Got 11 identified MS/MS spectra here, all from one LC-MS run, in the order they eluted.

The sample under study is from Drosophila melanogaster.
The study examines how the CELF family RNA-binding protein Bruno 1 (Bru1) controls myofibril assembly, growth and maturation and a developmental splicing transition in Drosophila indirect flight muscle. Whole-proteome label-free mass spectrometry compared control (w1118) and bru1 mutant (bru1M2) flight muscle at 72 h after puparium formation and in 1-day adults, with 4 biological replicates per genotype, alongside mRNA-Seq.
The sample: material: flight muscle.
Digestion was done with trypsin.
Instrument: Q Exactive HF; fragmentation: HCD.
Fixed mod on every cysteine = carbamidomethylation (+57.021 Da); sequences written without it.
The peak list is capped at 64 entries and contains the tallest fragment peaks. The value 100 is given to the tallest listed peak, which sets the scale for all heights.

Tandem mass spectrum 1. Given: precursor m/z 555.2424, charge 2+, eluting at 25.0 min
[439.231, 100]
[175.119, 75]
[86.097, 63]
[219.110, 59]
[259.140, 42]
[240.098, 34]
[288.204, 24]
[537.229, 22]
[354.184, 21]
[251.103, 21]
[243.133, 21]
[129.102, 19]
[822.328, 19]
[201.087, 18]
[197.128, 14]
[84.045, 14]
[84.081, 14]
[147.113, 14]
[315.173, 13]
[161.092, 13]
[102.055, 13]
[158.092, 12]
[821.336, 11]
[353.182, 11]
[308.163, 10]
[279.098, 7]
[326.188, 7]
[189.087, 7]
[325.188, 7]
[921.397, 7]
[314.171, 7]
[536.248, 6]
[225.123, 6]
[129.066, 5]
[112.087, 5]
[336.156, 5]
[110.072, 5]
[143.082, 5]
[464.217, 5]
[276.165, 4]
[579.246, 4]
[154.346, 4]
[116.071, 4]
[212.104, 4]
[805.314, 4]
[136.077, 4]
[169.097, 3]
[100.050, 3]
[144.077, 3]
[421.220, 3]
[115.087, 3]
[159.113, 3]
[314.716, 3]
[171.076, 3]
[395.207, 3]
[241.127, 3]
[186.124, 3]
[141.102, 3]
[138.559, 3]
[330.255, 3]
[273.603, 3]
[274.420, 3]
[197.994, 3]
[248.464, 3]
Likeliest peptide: TSVNEDGMEK [90%]
Error: -0.4 ppm
Residues whose order the peaks leave open: T1-S2, N4-E5, G7-E9
Fragment ions:
129.102,y1-H2O
822.328,y7
84.045,immonium E-H2O
84.081,immonium K-NH3
147.113,y1
161.092,a2
102.055,immonium E
189.087,b2
921.397,y8
464.217,y4
579.246,y5
171.076,b2-H2O

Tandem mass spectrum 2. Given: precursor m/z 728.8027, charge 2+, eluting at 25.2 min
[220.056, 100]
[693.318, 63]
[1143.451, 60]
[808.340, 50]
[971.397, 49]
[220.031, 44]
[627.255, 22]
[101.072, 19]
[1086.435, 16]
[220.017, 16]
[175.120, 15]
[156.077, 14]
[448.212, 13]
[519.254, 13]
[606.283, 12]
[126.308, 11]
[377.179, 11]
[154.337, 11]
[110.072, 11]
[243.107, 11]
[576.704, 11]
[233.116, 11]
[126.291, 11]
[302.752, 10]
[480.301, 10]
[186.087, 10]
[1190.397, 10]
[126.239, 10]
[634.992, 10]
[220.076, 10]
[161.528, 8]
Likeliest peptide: ANQGDYDSSAASDR [99%]
Error: +3.2 ppm
Residues whose order the peaks leave open: A1-N2, S12-D13
Fragment ions:
693.318,y7
1143.451,y11
808.340,y8
971.397,y9
627.255,y12-H2O^2+
101.072,immonium Q
1086.435,y10
175.120,y1
448.212,y4
519.254,y5
606.283,y6
377.179,y3
243.107,int NQ
186.087,b2

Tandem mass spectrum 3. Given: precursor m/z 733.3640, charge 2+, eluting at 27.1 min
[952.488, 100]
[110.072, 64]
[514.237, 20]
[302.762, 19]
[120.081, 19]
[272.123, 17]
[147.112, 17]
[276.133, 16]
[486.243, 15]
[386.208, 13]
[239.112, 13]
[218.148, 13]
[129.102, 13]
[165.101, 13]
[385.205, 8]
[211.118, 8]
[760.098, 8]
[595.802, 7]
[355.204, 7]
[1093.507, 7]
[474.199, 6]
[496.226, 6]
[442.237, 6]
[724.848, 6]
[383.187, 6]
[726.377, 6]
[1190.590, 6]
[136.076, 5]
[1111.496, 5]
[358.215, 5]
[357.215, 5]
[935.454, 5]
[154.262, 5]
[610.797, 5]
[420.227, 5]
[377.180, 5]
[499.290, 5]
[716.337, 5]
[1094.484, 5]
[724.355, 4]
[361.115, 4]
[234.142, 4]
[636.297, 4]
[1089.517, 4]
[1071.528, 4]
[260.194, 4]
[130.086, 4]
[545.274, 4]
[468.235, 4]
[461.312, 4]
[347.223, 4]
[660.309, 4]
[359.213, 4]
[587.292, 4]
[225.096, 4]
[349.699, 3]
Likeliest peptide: FQTHPENGLSHAK [99%]
Error: +1.7 ppm
Residues whose order the peaks leave open: F1-Q2, P5-E6, N7-L9
Fragment ions:
952.488,y9
110.072,immonium H
514.237,b4
120.081,immonium F
147.112,y1
276.133,b2
486.243,a4
239.112,int TH
218.148,y2
129.102,y1-H2O
211.118,int TH-CO
595.802,y11^2+
355.204,y3
1093.507,b10-H2O
496.226,b4-H2O
442.237,y4
724.848,parent-NH3^2+
726.377,y7
1190.590,y11
1111.496,b10
935.454,y9-NH3
377.180,b3
1094.484,b10-NH3
724.355,parent-H2O^2+
1071.528,y10-H2O
130.086,y1-NH3
545.274,y10^2+
468.235,y9-NH3^2+
660.309,b12^2+
587.292,y11-NH3^2+
225.096,int SH

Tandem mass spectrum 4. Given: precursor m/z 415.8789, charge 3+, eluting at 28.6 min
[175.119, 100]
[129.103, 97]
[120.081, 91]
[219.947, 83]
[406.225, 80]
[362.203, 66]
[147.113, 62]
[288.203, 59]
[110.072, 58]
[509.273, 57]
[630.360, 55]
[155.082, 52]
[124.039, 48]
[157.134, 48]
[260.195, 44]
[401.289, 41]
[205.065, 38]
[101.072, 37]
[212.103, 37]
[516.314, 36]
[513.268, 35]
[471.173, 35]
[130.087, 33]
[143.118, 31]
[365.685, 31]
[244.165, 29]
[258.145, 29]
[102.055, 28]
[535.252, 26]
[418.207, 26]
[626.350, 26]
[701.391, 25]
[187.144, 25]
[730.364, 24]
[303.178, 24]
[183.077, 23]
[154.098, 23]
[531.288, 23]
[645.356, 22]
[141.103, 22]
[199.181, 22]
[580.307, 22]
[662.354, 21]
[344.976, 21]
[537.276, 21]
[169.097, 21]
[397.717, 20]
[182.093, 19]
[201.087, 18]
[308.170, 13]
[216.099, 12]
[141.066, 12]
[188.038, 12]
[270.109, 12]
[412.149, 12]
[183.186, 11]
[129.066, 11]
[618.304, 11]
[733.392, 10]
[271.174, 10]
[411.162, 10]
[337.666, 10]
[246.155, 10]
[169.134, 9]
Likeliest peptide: GIHTQEAFSQK [99%]
Error: -0.1 ppm
Residues whose order the peaks leave open: G1-H3, T4-Q5, S9-Q10
Fragment ions:
129.103,y1-H2O
120.081,immonium F
362.203,y3
147.113,y1
110.072,immonium H
509.273,y4
101.072,immonium Q
130.087,y1-NH3
143.118,a2
258.145,y2-NH3
102.055,immonium E
580.307,y5
537.276,b5
308.170,b3

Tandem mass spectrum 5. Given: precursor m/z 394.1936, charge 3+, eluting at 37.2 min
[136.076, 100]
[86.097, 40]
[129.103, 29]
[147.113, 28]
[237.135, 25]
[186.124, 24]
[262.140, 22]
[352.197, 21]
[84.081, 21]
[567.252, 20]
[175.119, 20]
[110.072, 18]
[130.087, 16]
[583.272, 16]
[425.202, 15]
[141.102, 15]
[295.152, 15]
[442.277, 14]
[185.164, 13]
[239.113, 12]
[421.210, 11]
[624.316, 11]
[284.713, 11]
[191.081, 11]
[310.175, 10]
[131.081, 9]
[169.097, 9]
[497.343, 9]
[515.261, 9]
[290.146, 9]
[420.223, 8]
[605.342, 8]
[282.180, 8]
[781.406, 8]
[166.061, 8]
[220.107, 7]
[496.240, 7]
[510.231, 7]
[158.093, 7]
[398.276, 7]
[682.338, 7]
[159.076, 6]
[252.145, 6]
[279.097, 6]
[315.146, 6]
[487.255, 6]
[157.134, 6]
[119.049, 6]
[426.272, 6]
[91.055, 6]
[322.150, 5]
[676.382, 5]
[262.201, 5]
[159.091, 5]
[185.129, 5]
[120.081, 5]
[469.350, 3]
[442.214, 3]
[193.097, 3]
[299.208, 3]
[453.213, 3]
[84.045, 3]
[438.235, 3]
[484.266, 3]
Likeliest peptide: THLYVGGYDR [90%]
Error: -7.0 ppm
Residues whose order the peaks leave open: T1-H2
Fragment ions:
136.076,immonium Y
86.097,immonium L/I
352.197,b3
567.252,y5
175.119,y1
110.072,immonium H
239.113,b2
515.261,b4
290.146,y2
510.231,y4
158.093,y1-NH3
453.213,y3

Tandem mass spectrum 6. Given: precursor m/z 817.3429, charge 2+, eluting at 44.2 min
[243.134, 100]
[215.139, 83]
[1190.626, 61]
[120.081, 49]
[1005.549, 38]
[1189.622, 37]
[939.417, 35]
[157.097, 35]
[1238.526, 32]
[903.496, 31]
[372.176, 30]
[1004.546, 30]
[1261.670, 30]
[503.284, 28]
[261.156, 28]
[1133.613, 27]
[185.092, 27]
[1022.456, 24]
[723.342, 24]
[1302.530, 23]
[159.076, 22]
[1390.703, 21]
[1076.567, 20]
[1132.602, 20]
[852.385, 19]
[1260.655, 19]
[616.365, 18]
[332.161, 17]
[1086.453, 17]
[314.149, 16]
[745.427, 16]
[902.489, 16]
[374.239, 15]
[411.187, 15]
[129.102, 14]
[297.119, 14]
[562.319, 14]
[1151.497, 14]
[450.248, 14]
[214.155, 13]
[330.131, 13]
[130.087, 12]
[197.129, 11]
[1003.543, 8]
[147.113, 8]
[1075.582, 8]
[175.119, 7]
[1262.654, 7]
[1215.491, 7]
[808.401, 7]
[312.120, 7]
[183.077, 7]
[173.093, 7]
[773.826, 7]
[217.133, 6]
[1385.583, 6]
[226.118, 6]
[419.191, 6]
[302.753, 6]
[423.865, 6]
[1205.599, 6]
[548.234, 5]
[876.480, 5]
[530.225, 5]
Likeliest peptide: SPFSEM[+15.9949]SEGSEFQR [99%]
Error: -0.8 ppm
Residues whose order the peaks leave open: G9-E11, F12-Q13
Fragment ions:
120.081,immonium F
939.417,y8
157.097,a2
1238.526,y11-CH4SO
185.092,b2
1022.456,y9-CH4SO
723.342,y6
1302.530,y11
852.385,y7
332.161,b3
1086.453,y9
314.149,b3-H2O
1151.497,y10-CH4SO
450.248,y3
175.119,y1
1215.491,y10
773.826,y13^2+
419.191,b4
548.234,b5
530.225,b5-H2O
Likely co-fragmented peptide: LEEAGGATSAQIELNK (2+, m/z 815.92): y1 147.113, b2 243.134, y2 261.156, b3 372.176, y3 374.239, y4 503.284, y5 616.365, y8 902.489, y9 1003.543

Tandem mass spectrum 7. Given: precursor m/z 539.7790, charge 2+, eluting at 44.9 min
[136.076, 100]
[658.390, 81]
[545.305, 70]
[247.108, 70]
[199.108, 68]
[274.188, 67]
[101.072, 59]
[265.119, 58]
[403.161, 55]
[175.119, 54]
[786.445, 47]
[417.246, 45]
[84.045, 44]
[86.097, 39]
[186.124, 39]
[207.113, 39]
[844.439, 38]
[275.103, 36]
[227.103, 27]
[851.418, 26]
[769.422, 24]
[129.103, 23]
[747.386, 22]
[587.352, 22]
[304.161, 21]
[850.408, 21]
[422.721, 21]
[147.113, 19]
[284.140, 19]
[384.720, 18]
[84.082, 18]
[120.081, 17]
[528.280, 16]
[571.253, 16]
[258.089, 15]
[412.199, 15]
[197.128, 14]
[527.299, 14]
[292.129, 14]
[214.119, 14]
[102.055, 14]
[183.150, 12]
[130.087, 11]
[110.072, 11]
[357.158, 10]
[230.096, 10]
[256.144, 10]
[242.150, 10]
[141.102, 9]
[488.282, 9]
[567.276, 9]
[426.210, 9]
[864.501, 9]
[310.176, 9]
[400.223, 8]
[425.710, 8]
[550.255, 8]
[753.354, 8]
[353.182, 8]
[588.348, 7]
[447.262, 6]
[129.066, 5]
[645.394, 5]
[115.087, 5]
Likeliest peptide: EYQLQLER [99%]
Error: -1.9 ppm
Residues whose order the peaks leave open: E1-Y2
Fragment ions:
136.076,immonium Y
658.390,y5
545.305,y4
101.072,immonium Q
265.119,a2
403.161,b3-H2O
175.119,y1
786.445,y6
417.246,y3
84.045,immonium E-H2O
86.097,immonium L/I
275.103,b2-H2O
769.422,y6-NH3
304.161,y2
384.720,y6-H2O^2+
528.280,y4-NH3
527.299,y4-H2O
292.129,int YQ
102.055,a1
242.150,int QL
400.223,y3-NH3
Likely co-fragmented peptide: AYPCVVDVR (2+, m/z 539.77): y2 274.188, y4 488.282, y5 587.352, y6 747.386, y7 844.439

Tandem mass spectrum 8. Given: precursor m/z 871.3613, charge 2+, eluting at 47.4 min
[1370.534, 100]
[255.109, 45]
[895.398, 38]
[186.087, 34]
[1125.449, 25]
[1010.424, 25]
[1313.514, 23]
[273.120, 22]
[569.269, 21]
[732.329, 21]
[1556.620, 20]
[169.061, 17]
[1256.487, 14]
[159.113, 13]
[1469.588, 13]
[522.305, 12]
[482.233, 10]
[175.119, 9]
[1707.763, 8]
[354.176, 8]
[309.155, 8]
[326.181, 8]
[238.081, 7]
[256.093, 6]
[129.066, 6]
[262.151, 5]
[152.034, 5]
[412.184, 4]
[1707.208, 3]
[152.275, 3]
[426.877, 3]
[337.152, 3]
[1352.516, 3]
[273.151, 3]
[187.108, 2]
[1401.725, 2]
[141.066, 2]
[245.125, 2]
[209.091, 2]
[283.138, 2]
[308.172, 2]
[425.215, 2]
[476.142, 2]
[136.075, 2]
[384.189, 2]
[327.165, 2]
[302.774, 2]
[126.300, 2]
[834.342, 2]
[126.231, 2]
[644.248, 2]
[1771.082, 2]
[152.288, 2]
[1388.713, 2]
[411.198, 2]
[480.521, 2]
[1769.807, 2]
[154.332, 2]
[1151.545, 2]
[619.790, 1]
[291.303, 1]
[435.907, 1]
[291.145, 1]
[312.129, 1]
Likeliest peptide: GQSVGGMDDYYSGYSR [99%]
Error: +1.8 ppm
Residues whose order the peaks leave open: G1-Q2
Fragment ions:
1370.534,y12
255.109,b3-H2O
895.398,y7
186.087,b2
1125.449,y9
1010.424,y8
1313.514,y11
273.120,b3
569.269,y5
732.329,y6
1556.620,y14
169.061,b2-NH3
1256.487,y10
159.113,int SV-CO
1469.588,y13
482.233,y4
175.119,y1
354.176,b4-H2O
256.093,b3-NH3
262.151,y2
412.184,b5-NH3
1352.516,y12-H2O
187.108,int SV
245.125,a3
425.215,y3
136.075,immonium Y
834.342,y15-NH3^2+
411.198,b5-H2O

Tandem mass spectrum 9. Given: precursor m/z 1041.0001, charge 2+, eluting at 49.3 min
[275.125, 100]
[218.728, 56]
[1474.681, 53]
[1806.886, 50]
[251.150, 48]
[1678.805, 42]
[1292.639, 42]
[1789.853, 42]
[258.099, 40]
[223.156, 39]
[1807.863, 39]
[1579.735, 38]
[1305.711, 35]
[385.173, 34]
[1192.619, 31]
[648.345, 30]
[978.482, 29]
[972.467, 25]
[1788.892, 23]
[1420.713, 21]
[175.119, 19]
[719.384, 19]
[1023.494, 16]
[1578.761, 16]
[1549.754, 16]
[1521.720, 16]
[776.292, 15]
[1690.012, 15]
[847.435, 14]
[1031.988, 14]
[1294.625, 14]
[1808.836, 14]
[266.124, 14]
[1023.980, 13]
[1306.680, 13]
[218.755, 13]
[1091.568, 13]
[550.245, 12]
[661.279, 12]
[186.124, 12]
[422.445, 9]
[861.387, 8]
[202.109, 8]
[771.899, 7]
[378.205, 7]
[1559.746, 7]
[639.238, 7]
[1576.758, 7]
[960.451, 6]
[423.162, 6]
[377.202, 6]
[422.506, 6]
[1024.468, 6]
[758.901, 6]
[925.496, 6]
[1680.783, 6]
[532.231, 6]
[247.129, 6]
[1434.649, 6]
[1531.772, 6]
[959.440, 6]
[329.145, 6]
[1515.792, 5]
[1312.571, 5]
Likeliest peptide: HHQEEDITIMQAPQFTR [99%]
Error: +2.9 ppm
Residues whose order the peaks leave open: P13-T16
Fragment ions:
275.125,b2
1806.886,y15
1678.805,y14
1789.853,y15-NH3
1305.711,y11
385.173,b3-H2O
1192.619,y10
648.345,y5
978.482,y8
972.467,y16^2+
1788.892,y15-H2O
1420.713,y12
175.119,y1
719.384,y6
1549.754,y13
776.292,b6
847.435,y7
1031.988,parent-H2O^2+
266.124,int HQ
1091.568,y9
661.279,b5
532.231,b4
247.129,a2
1531.772,y13-H2O

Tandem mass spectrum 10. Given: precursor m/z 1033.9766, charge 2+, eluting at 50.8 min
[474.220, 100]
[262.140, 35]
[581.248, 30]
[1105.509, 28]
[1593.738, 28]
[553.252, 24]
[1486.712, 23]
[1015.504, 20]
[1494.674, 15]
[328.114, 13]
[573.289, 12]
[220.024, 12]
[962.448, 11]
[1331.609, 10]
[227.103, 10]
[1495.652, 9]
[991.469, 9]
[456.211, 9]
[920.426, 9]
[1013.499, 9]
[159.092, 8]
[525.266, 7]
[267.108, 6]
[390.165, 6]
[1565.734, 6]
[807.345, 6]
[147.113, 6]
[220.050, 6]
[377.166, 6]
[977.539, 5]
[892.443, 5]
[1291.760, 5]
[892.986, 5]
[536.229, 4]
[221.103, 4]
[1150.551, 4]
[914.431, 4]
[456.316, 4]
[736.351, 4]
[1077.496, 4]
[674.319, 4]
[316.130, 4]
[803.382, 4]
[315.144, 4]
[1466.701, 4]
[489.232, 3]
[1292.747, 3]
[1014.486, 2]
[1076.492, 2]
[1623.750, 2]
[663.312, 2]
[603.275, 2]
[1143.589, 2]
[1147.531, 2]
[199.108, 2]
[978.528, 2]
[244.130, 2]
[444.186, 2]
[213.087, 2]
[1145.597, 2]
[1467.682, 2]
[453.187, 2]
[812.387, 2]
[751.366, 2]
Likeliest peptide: GAWEHPEIANPEYVPDDK [99%]
Error: +0.2 ppm
Residues whose order the peaks leave open: G1-W3, P6-E7, P11-E12
Fragment ions:
474.220,y4
262.140,y2
581.248,b5
1105.509,b10
1593.738,b14
553.252,b10^2+
1486.712,y13
1494.674,b13
328.114,int PDD
573.289,y5
962.448,y8
1331.609,b12
227.103,int PE
991.469,b9
456.211,y4-H2O
920.426,b8
159.092,immonium W
525.266,int PEIAN
267.108,int EH
390.165,int PEY
1565.734,a14
807.345,b7
147.113,y1
377.166,y3
736.351,y6
316.130,int WE
803.382,y14-H2O^2+
315.144,b3
489.232,int PEYV
1076.492,y9
1147.531,y10
199.108,int PE-CO
244.130,y2-H2O
444.186,b4
213.087,int PD
453.187,int WEH
812.387,y14^2+

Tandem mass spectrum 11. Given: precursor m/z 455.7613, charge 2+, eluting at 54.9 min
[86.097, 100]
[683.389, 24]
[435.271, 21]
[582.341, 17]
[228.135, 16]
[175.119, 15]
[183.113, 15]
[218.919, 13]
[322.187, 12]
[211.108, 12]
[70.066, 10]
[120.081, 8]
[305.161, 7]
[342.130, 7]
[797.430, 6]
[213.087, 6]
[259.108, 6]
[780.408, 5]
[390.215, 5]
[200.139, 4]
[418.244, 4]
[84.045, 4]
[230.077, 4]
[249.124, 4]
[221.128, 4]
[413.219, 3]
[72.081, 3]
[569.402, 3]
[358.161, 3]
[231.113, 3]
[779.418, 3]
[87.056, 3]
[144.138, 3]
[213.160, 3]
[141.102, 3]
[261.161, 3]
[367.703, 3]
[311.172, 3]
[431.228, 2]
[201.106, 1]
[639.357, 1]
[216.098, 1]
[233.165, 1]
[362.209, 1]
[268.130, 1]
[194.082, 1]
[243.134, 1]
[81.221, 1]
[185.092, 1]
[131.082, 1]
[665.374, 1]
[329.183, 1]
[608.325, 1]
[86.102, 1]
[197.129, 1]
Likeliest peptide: LNTFLFR [99%]
Error: +0.9 ppm
Residues whose order the peaks leave open: none
Fragment ions:
86.097,immonium L/I
683.389,y5
435.271,y3
582.341,y4
228.135,b2
175.119,y1
322.187,y2
211.108,b2-NH3
120.081,immonium F
305.161,y2-NH3
797.430,y6
780.408,y6-NH3
390.215,y6-H2O^2+
200.139,a2
418.244,y3-NH3
249.124,int TF
221.128,int TF-CO
231.113,int TF-H2O
779.418,y6-H2O
87.056,immonium N
261.161,int FL
311.172,b3-H2O
216.098,int NT
233.165,int FL-CO
362.209,int TFL
665.374,y5-H2O
329.183,b3